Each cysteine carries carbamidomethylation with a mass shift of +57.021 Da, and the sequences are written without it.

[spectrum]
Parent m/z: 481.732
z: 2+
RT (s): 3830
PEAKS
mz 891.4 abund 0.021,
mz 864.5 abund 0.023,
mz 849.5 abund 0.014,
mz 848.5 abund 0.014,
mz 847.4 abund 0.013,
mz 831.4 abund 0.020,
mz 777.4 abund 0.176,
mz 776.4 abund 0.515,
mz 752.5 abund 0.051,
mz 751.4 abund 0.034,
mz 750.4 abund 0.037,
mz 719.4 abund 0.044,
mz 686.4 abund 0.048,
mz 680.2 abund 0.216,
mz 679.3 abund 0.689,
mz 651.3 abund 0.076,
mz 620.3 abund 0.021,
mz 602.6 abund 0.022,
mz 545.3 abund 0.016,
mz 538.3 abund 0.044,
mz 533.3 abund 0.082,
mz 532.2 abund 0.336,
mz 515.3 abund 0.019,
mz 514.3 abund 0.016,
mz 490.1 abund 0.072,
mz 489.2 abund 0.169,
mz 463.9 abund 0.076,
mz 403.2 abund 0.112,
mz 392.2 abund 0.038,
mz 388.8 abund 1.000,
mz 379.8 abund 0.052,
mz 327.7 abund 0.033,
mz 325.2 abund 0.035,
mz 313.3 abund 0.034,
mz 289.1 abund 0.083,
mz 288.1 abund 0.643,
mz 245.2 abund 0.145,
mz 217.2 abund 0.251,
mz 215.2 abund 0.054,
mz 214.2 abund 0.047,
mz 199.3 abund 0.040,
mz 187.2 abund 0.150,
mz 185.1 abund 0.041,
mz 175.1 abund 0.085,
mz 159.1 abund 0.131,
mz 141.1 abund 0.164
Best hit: ADPFEDLR (confidence 0.99)
PTMs: none; Chemical formula: C42H63N11O15; Matched intensity: 70%; Residues the ladder does not order: none
Marked peaks: [(159.1, "a2"), (175.1, "y1"), (187.2, "b2"), (288.1, "y2"), (388.8, "y6++"), (403.2, "y3"), (514.3, "y4-H2O"), (532.2, "y4"), (533.3, "y4 isotope"), (679.3, "y5"), (680.2, "y5 isotope"), (776.4, "y6"), (777.4, "y6 isotope"), (891.4, "y7")]

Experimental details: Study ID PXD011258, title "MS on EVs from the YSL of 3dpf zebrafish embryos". The sample was sourced from Danio rerio. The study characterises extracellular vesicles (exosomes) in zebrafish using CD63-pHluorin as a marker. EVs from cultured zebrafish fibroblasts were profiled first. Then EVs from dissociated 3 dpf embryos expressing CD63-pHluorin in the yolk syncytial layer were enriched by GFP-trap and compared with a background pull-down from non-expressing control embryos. Experimental condition: material: extracellular vesicles. Proteins were proteolysed with trypsin. Mass spectrometer LTQ Orbitrap, fragmentation HCD. MS2 resolution: low (0.5 m/z tolerance).